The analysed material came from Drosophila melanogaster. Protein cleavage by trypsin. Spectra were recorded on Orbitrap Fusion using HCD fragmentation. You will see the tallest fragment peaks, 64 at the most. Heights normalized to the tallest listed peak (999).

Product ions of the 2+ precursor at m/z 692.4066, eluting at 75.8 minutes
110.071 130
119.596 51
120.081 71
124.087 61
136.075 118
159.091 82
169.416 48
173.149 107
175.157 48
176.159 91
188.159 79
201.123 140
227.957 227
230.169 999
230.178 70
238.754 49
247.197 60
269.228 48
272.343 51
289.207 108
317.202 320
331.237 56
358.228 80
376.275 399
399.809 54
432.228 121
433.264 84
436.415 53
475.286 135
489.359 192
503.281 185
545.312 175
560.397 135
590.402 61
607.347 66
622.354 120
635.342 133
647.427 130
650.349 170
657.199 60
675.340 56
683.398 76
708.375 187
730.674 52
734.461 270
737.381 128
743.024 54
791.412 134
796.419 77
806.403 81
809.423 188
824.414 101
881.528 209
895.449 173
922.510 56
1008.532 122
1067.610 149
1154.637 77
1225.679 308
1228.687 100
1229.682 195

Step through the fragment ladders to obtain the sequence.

In neutral form, the 2+ precursor at m/z 692.4066 has a mass of 1382.799 Da.

y series from the C-terminal end, starting value H2O + H+ (19.018):
y1 376.275: +357.257 = K(+229.16)
y2 489.359: +113.084 = L/I
y3 560.397: +71.038 = A
y4 647.427: +87.030 = S
y5 734.461: +87.034 = S
y6 881.528: +147.067 = F
y7 1067.610: +186.082 = W
Mass difference, last y ion to MH+: 316.20 = S with the terminal +229.16

b series, read from the N-terminus, beginning at a proton (1.007):
b1 317.202: +316.195 = S with the terminal +229.16
b2 503.281: +186.079 = W
b3 650.349: +147.068 = F
b4 737.381: +87.032 = S
b5 824.414: +87.033 = S
b6 895.449: +71.035 = A
b7 1008.532: +113.083 = L/I
The last b ion falls 357.26 short of MH+ minus water, which corresponds to K(+229.16)

The matched peptide is (+229.16)-SWFSSALK(+229.16), calculated mass 1382.796 Da. These steps cannot tell L from I.

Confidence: firm, 99%
Labelled peaks: 376.275 -> y1 +K(+229.16), 489.359 -> y2 +L, 560.397 -> y3 +A, 647.427 -> y4 +S, 734.461 -> y5 +S, 881.528 -> y6 +F, 1067.610 -> y7 +W, 317.202 -> b1 +(+229.16)-S, 503.281 -> b2 +W, 650.349 -> b3 +F, 737.381 -> b4 +S, 824.414 -> b5 +S, 895.449 -> b6 +A, 1008.532 -> b7 +L, 806.403 -> b5-18, 289.207 -> a1, 475.286 -> a2, 622.354 -> a3, 796.419 -> a5, 683.398 -> p-18^2+, 120.081 -> imm. F, 159.091 -> imm. W, 230.169 -> tag ion